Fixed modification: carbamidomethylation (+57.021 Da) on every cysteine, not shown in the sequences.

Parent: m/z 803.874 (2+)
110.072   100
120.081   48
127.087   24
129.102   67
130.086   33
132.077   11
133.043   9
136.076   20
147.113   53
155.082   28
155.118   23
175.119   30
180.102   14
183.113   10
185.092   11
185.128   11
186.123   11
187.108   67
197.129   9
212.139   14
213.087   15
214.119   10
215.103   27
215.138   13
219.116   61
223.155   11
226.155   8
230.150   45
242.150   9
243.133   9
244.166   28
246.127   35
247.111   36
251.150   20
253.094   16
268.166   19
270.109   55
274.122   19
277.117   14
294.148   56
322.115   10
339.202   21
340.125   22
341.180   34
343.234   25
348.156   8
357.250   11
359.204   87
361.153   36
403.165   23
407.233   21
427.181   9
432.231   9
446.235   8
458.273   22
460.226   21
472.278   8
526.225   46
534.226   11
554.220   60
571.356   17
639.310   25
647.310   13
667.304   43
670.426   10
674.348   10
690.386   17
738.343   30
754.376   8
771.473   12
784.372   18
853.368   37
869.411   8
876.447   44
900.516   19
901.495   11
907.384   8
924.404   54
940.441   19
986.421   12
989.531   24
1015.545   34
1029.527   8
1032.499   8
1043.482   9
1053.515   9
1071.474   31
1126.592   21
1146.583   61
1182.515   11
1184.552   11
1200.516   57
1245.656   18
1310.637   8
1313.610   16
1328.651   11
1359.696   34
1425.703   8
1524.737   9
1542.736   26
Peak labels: 147.113 -> y1; 294.148 -> y2; 407.233 -> y3; 754.376 -> y6; 869.411 -> y7; 940.441 -> y8; 215.103 -> b2; 554.220 -> b5; 667.304 -> b6; 738.343 -> b7; 853.368 -> b8; 924.404 -> b9; 1071.474 -> b10; 1200.516 -> b11; 1313.610 -> b12; 129.102 -> y1-H2O; 130.086 -> y1-NH3; 230.150 -> y2-CH4SO; 343.234 -> y3-CH4SO; 472.278 -> y4-CH4SO; 690.386 -> y6-CH4SO; 876.447 -> y8-CH4SO; 989.531 -> y9-CH4SO; 1126.592 -> y10-CH4SO; 1328.651 -> y12-CH4SO; 1182.515 -> b11-H2O; 187.108 -> a2; 526.225 -> a5; 639.310 -> a6; 1043.482 -> a10; 322.115 -> int. SDH-H2O; 340.125 -> int. SDH; 348.156 -> int. AFE; 110.072 -> imm(H); 120.081 -> imm(F)
Leading candidate: DVSDHLADAFELM(+15.99)K
Match confidence: high, 99%
Modified residues: oxidation on M13
Calculated mass: 1605.7345 Da
Matched intensity: 48%
Cleavages seen: 10 of 13
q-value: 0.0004
Protein match: Beta-hexosaminidase (fdl, B1P868)
Taxon: Spodoptera frugiperda
Observed mass: 1605.733 Da

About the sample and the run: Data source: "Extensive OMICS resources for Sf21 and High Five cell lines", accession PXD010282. Species in the dataset: Spodoptera frugiperda and Trichoplusia ni. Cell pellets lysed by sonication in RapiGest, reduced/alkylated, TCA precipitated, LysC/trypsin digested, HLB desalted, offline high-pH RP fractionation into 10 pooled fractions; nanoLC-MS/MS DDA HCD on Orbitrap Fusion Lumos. Experimental condition: strain: Sf21; material: cells; extract: tryptic peptides, high pH reversed-phase prefractionated; method: MaxQuant Andromeda peak list, HCD FTMS. Protease for the digest: trypsin. The software merged each recognised isotope cluster into one peak at charge 1.